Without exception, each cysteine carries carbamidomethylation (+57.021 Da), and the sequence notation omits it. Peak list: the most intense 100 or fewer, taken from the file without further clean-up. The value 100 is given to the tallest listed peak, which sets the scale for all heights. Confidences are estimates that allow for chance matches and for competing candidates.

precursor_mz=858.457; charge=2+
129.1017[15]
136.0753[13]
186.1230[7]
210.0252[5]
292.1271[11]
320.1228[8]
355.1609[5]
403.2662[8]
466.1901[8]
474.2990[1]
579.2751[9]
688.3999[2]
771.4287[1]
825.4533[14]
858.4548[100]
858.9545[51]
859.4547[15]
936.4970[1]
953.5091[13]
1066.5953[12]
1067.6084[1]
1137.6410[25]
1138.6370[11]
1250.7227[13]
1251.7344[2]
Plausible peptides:
- SSYQLALQHDVAAGKK - very strong
Modifications: none
Chemical formula: C75H122N22O24
Backbone bonds with an ion: 9 of 15
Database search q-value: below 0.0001
Taxon: Pseudomonas putida
Measured neutral mass: 1714.899 Da
Order taken from the database: Y3-Q4, D10-V11, A13-K16
Identified fragments:
- y1-H2O, 129.1017
- Y immonium, 136.0753
- int. GK, 186.1230
- int. YQ, 292.1271
- b3-H2O, 320.1228
- y4, 403.2662
- b4, 466.1901
- y5, 474.2990
- b5, 579.2751
- y7, 688.3999
- y14++, 771.4287
- y8, 825.4533
- prec++, 858.4548
- prec++ isotope, 858.9545
- prec++ 2nd isotope, 859.4547
- y9-NH3, 936.4970
- y9, 953.5091
- y10, 1066.5953
- y11, 1137.6410
- y11 isotope, 1138.6370
- y12, 1250.7227
- y12 isotope, 1251.7344

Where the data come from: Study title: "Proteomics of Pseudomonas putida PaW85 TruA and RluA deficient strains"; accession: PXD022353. Organism of origin: Pseudomonas putida KT2440. Recorded for this sample: strain: PaW85 (KT2440 isogenic); material: whole cells; genotype: wild type; medium: M9 glucose + casamino acids; time: mid-log phase. Proteolysis: trypsin. Measurements were performed with LTQ Orbitrap XL as the instrument.